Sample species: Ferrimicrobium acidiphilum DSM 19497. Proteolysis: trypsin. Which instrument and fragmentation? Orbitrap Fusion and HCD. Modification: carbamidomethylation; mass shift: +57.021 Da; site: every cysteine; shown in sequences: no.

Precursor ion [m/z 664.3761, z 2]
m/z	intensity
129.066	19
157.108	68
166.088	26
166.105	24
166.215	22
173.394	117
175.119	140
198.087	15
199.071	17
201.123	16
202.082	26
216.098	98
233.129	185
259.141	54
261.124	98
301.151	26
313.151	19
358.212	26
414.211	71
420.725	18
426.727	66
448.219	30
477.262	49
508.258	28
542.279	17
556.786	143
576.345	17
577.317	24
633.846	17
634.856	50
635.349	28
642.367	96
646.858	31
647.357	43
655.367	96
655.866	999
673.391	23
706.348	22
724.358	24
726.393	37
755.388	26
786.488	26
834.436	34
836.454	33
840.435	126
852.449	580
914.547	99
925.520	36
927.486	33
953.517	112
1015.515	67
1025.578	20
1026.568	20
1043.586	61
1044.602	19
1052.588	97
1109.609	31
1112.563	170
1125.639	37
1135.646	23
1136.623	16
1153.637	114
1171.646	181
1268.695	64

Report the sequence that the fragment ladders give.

The precursor appears at m/z 664.3761 with charge 2+; its neutral mass is 1326.738 Da.

Beginning at water plus a proton (19.018), read the y ions from the C-terminus:
y1 175.119: +156.101 = R
y 673.391: +498.272 = an unresolved gap
y 786.488: +113.097 = L/I
y 914.547: +128.059 = Q
y 1043.586: +129.039 = E
y 1171.646: +128.060 = Q
Between the last y ion and the whole peptide (MH+): 156.10 = R

The b ladder begins at 1.007 (a proton) and is read from the N-terminus:
b 414.211: +413.204 = an unresolved gap
b 542.279: +128.068 = Q
b 726.393: +184.114 = a gap consistent with A + L/I
b 840.435: +114.042 = N
b 953.517: +113.082 = L/I
b 1052.588: +99.071 = V
b 1153.637: +101.049 = T
Remainder from the last b ion to MH+ minus water: 156.10 = R

The complement of y 673.391 lies 71.03 from b 726.393: A

Match: RQEQLANIVTR, calculated mass 1326.737 Da. These steps cannot tell L from I.

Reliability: 0.99
Fragment matches:
- 655.866: precursor-NH3 2+
- 1171.646: y10
- 175.119: y1
- 840.435: b7
- 1153.637: b10
- 953.517: b8
- 914.547: y8
- 1052.588: b9
- 655.367: precursor-H2O 2+
- 414.211: b3
- 157.108: y1-H2O
- 1043.586: y9
- 259.141: y2-NH3
- 477.262: b8 2+
- 726.393: b6
- 1125.639: a10
- 925.520: a8
- 786.488: y7
- 358.212: y3-NH3
- 577.317: b10 2+
- 673.391: y6
- 1026.568: y9-NH3
- 1025.578: y9-H2O
- 420.725: b7 2+
- 542.279: b4
- 201.123: VT internal
- 1136.623: b10-NH3